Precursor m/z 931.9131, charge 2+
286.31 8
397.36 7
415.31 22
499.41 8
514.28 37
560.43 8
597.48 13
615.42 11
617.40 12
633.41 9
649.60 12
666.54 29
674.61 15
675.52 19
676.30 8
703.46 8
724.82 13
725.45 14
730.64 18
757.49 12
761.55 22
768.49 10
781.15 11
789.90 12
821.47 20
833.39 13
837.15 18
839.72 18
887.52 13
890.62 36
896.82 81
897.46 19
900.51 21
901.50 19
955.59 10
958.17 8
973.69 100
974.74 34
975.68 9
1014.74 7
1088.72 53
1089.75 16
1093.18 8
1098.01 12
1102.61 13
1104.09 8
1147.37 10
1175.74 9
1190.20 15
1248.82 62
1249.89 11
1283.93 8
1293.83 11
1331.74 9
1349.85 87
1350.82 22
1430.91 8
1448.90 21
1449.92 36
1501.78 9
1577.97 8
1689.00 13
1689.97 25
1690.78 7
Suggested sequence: [Carbamidomethyl]-DLEVTC[Carbamidomethyl]DPDSGGSQGLR (prob. 75%); or D[Carbamidomethyl]LEVTC[Carbamidomethyl]DPDSGGSQGLR (prob. 10%); or none of these (prob. 15%)
The doubt is over which residue is modified.
Species: Homo sapiens
Peak assignments for the first candidate: 560.43 -> y5, 617.40 -> y6, 674.61 -> y7, 761.55 -> y8, 973.69 -> y10, 1088.72 -> y11, 1248.82 -> y12, 1349.85 -> y13, 675.52 -> y13^2, 1448.90 -> y14, 1577.97 -> y15, 286.31 -> b2, 415.31 -> b3, 514.28 -> b4, 615.42 -> b5, 890.62 -> b7, 1102.61 -> b9, 1689.00 -> b16, 955.59 -> y10-H2O, 1331.74 -> y13-H2O, 1430.91 -> y14-H2O, 397.36 -> b3-H2O, 597.48 -> b5-H2O, 757.49 -> b6-H2O, 1501.78 -> b14-NH3, 974.74 -> y10+i, 1089.75 -> y11+i, 1249.89 -> y12+i, 1350.82 -> y13+i

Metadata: The sample was sourced from Homo sapiens. enzyme=trypsin. Acquired on LTQ Orbitrap Velos. Fragment tolerance: 0.5 m/z.